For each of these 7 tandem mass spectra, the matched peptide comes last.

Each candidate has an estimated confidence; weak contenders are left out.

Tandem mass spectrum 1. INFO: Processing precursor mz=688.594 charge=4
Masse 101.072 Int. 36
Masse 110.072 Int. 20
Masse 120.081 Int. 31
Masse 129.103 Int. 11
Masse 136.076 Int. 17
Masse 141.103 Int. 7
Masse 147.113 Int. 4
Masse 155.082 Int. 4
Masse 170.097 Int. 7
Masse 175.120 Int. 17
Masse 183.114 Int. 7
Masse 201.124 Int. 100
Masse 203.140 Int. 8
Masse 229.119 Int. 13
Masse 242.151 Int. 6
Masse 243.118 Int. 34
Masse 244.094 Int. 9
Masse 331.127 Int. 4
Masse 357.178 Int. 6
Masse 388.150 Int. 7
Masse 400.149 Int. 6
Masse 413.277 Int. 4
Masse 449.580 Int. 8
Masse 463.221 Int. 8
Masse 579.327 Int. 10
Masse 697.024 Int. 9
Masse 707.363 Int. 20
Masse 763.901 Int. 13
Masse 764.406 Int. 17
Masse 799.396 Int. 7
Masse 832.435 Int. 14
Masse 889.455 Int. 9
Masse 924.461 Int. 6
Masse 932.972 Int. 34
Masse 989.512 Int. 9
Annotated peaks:
y1 +R	175.12
y4 +QIY	579.33
y11++	707.36
y12++ +I	763.90
y13++ +H	832.44
y14++ +N	889.46
y15++ +S	932.97
y16++ +L	989.51
b2 +DL	229.12
b3 +Q	357.18
y15-NH3++	924.46
a2	201.12
int(LQ)	242.15
int(DQ)	244.09
int(SDQ)	331.13
imm(Q)	101.07
imm(H)	110.07
imm(F)	120.08
imm(Y)	136.08
y12++ iso1	764.41
Rank 1: DLQSSDQLSNHISSLFREDQIYR (0.90)
Molecular formula: C117H183N35O42 | Backbone bonds with an ion: 10 of 22

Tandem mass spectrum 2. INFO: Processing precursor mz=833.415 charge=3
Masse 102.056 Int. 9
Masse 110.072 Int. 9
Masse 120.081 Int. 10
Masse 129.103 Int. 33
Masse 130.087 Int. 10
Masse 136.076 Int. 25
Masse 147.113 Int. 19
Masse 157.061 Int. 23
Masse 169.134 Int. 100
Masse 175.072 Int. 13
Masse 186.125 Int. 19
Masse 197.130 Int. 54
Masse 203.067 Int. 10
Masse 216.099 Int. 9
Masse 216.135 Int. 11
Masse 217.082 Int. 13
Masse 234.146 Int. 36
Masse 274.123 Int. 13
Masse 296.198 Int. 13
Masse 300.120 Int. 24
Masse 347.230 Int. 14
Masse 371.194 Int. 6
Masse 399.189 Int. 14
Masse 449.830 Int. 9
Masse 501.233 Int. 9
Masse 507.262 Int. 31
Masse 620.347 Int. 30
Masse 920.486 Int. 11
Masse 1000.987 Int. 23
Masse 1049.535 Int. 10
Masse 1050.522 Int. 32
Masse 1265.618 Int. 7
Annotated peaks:
y1 +K	147.11
y2 +S	234.15
y3 +L	347.23
y4 +C[Carbamidomethyl]	507.26
y5 +L	620.35
y8 +SNV	920.49
y9 +E	1049.54
y11 +SE	1265.62
y17++	1000.99
y18++ +V	1050.52
b2 +SD	203.07
b3 +P	300.12
b4 +V	399.19
y1-H2O	129.10
y1-NH3	130.09
y2-H2O	216.14
a2	175.07
a4	371.19
int(PV-CO)	169.13
int(PV)	197.13
int(SE)	217.08
int(LC[Carbamidomethyl])	274.12
int(PVV)	296.20
imm(E)	102.06
imm(Y)	136.08
Rank 1: SDPVVSYRETVSEESNVLC[Carbamidomethyl]LSK (0.99)
Molecular formula: C105H172N28O40S | Backbone bonds with an ion: 12 of 21

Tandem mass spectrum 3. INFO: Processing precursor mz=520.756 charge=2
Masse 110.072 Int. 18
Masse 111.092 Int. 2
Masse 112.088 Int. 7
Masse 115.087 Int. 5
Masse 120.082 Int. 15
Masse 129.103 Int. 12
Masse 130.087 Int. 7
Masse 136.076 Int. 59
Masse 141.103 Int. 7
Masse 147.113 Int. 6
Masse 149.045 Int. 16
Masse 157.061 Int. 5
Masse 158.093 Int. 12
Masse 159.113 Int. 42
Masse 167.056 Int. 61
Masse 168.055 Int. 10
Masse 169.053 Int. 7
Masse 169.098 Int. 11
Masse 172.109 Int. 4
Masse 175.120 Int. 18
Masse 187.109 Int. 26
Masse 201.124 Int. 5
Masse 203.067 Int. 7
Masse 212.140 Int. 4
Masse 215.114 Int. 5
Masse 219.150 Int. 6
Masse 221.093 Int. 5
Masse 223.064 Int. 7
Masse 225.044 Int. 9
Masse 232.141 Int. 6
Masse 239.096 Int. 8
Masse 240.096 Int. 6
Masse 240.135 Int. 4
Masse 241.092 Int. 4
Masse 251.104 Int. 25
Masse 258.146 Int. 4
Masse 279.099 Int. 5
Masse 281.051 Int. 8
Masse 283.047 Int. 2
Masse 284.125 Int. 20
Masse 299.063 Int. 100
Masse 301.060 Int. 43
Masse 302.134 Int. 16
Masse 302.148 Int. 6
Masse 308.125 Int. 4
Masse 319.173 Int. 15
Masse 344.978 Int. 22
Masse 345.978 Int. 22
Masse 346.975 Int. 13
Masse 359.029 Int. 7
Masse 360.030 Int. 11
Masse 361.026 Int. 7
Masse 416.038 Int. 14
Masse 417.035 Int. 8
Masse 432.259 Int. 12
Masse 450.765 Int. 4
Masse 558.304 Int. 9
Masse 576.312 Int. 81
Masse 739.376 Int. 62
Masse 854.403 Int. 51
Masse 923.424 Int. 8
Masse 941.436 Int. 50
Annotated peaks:
y1 +R	175.12
y2 +G	232.14
y3 +S	319.17
y4 +L	432.26
y6 +GS	576.31
y7 +Y	739.38
y8 +D	854.40
y9 +S	941.44
b2 +VS	187.11
b3 +D	302.13
y1-NH3	158.09
y2-NH3	215.11
y3-NH3	302.15
y6-H2O	558.30
y9-H2O	923.42
b2-H2O	169.10
b3-H2O	284.13
a2	159.11
int(SL)	201.12
int(SD)	203.07
int(YG)	221.09
int(GSL-H2O)	240.14
int(DY-CO)	251.10
int(GSL)	258.15
int(DY)	279.10
int(YGS)	308.13
imm(R-NH3)	112.09
imm(Y)	136.08
Rank 1: VSDYGSLSGR (0.99)
Molecular formula: C43H69N13O17 | Backbone bonds with an ion: 8 of 9

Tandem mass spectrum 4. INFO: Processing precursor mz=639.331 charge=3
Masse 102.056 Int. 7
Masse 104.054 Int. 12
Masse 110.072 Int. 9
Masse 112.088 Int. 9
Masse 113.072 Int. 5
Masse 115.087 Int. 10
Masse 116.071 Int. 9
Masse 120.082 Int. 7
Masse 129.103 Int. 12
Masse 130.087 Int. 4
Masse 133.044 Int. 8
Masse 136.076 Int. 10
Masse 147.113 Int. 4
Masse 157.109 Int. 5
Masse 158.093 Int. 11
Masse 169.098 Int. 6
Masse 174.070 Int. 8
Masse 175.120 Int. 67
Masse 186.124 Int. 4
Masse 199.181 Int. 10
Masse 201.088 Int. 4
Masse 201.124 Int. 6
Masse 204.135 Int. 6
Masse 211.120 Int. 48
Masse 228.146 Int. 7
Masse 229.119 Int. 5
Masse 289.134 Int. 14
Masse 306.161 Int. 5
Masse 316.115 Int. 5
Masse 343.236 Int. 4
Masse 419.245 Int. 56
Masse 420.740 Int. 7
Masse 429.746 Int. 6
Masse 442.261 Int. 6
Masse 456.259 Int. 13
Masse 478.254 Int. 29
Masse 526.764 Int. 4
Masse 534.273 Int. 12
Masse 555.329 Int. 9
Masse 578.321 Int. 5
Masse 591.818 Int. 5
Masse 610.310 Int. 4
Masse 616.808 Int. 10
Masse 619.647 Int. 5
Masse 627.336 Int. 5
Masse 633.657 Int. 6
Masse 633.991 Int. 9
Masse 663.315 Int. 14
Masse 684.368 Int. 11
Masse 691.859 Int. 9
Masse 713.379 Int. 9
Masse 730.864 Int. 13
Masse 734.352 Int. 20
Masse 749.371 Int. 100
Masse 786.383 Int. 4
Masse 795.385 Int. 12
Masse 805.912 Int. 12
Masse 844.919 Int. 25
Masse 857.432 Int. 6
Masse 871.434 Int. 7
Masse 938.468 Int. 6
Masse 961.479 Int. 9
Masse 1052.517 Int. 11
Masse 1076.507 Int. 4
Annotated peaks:
y1 +R	175.12
y2 +M	306.16
y3 +I	419.25
y4 +D	534.27
y5 +E	663.32
y6 +A	734.35
y8 +NL	961.48
y9 +D	1076.51
y10++ +R	616.81
y12++ +VE	730.86
y13++ +E	795.39
y14++ +V	844.92
b2 +AR	228.15
b4 +VE	456.26
b5 +V	555.33
b6 +E	684.37
b7++ +R	420.74
b8++ +D	478.25
b10++ +NL	591.82
b11++ +A	627.34
b12++ +E	691.86
b13++ +D	749.37
b14++ +I	805.91
b15++ +M	871.43
y1-H2O	157.11
y1-NH3	158.09
y2-NH3	289.13
y13-H2O++	786.38
b2-NH3	211.12
b8-NH3	938.47
b9-NH3	1052.52
b9-NH3++	526.76
precursor-NH3+++	633.66
int(AE)	201.09
int(VE-CO)	201.12
int(VE)	229.12
int(AED)	316.12
imm(E)	102.06
imm(M)	104.05
imm(R-NH3)	112.09
precursor-NH3+++ iso1	633.99
Rank 1: ARVEVERDNLAEDIMR (0.99)
Molecular formula: C78H134N26O28S | Backbone bonds with an ion: 13 of 15

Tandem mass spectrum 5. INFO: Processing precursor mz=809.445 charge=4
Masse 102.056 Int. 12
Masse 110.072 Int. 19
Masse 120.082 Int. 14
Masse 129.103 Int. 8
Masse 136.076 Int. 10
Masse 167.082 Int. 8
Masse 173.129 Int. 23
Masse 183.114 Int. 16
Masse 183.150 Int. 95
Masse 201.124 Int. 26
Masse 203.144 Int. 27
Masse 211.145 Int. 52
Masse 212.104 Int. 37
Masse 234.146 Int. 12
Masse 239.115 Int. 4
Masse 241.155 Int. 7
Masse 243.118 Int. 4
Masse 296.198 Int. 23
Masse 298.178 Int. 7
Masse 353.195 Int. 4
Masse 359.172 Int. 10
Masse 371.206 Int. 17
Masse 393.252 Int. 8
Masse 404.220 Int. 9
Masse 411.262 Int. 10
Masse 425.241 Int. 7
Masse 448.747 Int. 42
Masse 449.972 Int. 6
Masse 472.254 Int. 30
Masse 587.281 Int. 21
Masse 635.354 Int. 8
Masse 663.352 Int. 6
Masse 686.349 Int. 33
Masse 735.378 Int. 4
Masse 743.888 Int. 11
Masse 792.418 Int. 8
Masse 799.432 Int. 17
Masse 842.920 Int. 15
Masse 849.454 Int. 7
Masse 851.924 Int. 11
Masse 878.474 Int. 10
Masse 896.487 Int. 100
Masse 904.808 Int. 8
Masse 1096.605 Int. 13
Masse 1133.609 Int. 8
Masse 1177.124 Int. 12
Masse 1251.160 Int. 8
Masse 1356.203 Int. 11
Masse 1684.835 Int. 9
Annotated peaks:
y2 +SK	234.15
y3 +H	371.21
y4 +T	472.25
y5 +D	587.28
y6 +V	686.35
y7 +L	799.43
y8 +P	896.49
y8++	448.75
y10 +SL	1096.61
y20++	1133.61
y21++ +S	1177.12
y24++ +PNF	1356.20
b2 +IS	201.12
b4 +LP	411.26
y1-H2O	129.10
y3-H2O	353.20
y8-H2O	878.47
b2-H2O	183.11
b3-H2O	296.20
b4-H2O	393.25
a2	173.13
int(LP-CO)	183.15
int(LP)	211.15
int(PN)	212.10
int(TH)	239.12
int(SLP)	298.18
int(PNF)	359.17
int(PLVD)	425.24
int(PLVDTH)	663.35
imm(E)	102.06
imm(H)	110.07
imm(F)	120.08
Rank 1: ISLPLPNFSSLNLRETNLESLPLVDTHSK (0.90)
Molecular formula: C144H236N38O46 | Backbone bonds with an ion: 13 of 28

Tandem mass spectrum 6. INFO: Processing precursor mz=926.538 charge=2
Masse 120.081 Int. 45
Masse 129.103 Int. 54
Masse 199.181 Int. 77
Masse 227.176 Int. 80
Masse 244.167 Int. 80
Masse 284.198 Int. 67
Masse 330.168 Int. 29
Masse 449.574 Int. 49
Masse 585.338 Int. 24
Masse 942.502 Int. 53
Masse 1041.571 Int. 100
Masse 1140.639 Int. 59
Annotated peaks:
y2 +PK	244.17
y6	585.34
y10	942.50
y11 +V	1041.57
y12 +V	1140.64
b2 +LL	227.18
b3 +G	284.20
y1-H2O	129.10
a2	199.18
int(DTL)	330.17
Rank 1: LLGVDTLVVTNAAGGLNPK (0.90)
Molecular formula: C82H142N22O26 | Backbone bonds with an ion: 7 of 18

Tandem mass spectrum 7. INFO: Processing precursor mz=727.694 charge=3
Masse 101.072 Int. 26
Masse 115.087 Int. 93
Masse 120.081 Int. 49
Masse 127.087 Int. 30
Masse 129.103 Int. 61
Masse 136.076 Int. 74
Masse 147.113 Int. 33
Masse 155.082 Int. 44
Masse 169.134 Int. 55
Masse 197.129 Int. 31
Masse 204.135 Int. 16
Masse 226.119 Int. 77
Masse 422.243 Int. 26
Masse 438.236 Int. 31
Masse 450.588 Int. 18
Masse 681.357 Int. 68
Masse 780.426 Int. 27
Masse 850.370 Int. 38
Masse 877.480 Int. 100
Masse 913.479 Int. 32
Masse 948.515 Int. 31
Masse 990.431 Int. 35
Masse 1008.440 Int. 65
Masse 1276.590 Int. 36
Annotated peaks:
y1 +K	147.11
y3 +YQ	438.24
y6 +GSV	681.36
y7 +V	780.43
y8 +P	877.48
y9 +A	948.52
b7	850.37
b9 +TG	1008.44
y1-H2O	129.10
b9-H2O	990.43
int(GP-CO)	127.09
int(GP)	155.08
int(PV-CO)	169.13
int(PV)	197.13
int(PQ)	226.12
imm(Q)	101.07
imm(F)	120.08
imm(Y)	136.08
Rank 1: ESSRFQDTGPQAPVGSVYQK (0.90)
Molecular formula: C94H145N27O33 | Backbone bonds with an ion: 8 of 19

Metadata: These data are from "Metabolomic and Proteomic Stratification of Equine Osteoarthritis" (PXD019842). Derived from Equus caballus. Synovial fluid treated with hyaluronidase and filtered; native or ProteoMiner-depleted; trypsin (plus Lys-C for depleted) digestion; nanoLC Q Exactive, 60, 90 or 120 min gradients. Peptides were generated by digestion with trypsin. Instrument | Q Exactive.